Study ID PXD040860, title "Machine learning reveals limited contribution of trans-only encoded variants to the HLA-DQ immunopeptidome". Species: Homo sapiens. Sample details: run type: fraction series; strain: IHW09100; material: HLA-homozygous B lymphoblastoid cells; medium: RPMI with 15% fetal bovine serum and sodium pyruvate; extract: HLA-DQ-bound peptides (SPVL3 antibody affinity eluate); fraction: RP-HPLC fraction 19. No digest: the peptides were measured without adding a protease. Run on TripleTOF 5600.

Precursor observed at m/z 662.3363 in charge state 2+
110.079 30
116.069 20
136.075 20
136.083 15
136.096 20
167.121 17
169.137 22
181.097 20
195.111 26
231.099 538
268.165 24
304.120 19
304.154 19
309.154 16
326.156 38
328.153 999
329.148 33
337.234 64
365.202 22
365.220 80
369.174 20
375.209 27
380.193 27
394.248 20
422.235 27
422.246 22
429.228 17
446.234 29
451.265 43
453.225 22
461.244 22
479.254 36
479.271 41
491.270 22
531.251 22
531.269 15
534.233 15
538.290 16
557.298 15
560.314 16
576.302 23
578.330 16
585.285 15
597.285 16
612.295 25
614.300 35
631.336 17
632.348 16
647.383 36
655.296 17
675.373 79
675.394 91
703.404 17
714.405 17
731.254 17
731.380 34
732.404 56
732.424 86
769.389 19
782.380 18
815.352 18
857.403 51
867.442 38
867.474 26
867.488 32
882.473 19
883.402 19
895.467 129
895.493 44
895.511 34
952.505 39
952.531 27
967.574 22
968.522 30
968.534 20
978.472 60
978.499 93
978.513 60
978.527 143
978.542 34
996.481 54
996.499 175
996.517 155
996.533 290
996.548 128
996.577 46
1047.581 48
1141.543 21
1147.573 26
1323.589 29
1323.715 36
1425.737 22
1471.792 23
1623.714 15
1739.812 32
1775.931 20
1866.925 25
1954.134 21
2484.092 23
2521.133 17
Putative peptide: PPAVGGPVGYTPPD, 99%
PTMs: none
Chemical formula: C61H90N14O19
Backbone bonds with an ion: 10 of 13
From protein: Monocarboxylate transporter 1 (SLC16A1, P53985)
Position in protein: 2-15
Taxon: Homo sapiens
Assigned peaks:
mz,ion
136.08,Y immonium
167.12,a2
195.11,b2
231.10,y2
268.17,internal-PAV
328.15,y3
365.22,b4
394.25,a5
422.24,b5
451.27,a6
461.24,b6-H2O
479.25,b6
576.30,b7
647.38,a8
675.37,b8
714.41,b9-H2O
732.40,b9
867.47,a10
895.47,b10
968.52,a11
978.50,b11-H2O
996.52,b11